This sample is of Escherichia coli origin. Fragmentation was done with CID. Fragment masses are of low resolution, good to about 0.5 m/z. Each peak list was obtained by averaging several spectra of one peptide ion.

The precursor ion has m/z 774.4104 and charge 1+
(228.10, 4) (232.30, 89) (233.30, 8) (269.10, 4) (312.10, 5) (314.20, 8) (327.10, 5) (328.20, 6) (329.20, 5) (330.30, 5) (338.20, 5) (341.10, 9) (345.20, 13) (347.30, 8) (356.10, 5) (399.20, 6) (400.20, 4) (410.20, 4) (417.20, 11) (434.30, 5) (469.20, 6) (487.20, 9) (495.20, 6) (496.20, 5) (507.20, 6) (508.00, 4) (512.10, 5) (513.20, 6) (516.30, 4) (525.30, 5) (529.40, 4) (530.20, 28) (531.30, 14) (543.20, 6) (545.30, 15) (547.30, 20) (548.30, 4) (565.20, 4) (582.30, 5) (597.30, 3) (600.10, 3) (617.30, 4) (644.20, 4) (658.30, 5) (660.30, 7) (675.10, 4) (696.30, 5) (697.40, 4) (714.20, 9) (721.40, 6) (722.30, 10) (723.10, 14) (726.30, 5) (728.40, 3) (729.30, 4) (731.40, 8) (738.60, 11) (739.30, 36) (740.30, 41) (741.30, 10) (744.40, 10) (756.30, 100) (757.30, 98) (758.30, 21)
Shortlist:
  VQLSDGR (99%)
Mods: none
Elemental formula: C31H55N11O12
Calculated mass: 773.4032 Da
Share of listed intensity explained: 28%
Bond coverage: 2 of 6
Source protein: Periplasmic serine endoprotease DegP (degP, P0C0V0)
Protein positions: 141-147
Protein's organism: Escherichia coli
Ion assignments: 232.30 y(2), 417.20 y(4)-NH3, 547.30 y(5), 548.30 y(5) M+1, 756.30 p-H2O